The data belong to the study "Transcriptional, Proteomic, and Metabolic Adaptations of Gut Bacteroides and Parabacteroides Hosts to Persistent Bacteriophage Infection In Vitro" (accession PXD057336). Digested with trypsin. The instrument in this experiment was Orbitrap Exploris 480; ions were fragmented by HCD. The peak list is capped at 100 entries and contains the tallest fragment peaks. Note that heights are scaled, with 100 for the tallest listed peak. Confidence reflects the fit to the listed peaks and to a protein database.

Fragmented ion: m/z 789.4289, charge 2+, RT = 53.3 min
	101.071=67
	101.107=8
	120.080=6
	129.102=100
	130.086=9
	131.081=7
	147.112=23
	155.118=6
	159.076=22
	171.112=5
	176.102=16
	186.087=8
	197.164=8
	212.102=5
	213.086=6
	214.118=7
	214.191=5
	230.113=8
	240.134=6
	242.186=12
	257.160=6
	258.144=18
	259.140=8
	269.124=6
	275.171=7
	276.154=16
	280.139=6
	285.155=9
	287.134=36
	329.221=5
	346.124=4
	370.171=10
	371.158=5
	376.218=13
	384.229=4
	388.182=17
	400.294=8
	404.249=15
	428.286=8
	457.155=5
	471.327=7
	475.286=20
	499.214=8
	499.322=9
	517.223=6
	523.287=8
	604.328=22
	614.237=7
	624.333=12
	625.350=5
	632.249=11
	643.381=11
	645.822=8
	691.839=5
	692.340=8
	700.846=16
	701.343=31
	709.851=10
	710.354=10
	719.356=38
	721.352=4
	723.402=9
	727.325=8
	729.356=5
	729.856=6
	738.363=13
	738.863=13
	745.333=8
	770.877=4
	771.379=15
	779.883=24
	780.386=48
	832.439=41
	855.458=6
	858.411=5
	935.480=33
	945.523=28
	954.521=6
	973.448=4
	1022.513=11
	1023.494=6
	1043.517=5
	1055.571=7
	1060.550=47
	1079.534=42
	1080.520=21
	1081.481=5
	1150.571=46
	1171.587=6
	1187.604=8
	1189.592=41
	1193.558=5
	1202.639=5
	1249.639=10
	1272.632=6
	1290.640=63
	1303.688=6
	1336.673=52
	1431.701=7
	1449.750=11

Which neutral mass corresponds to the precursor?
Take the m/z, subtract 1.00728, multiply what remains by 2, and you get 1576.843 Da.

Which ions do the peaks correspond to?
ion	m/z
imm Q	101.071
a1	101.107
imm F	120.080
y1-H2O	129.102
y1-NH3	130.086
y1	147.112
a2	214.191
b2	242.186
y2-H2O	257.160
y2-NH3	258.144
y2	275.171
b3	329.221
y3	376.218
a4	400.294
b4	428.286
a5	471.327
b5	499.322
y4	523.287
y5	624.333
b7	643.381
y6	723.402
b9	855.458
y8	935.480
b10	954.521
y9	1022.513
b11	1055.571
y10	1079.534
y11	1150.571
b12	1202.639
y12	1249.639
b13	1303.688
y13	1336.673
y14	1449.750

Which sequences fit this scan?
KISVAGSPDVTFTQK - secure, 99%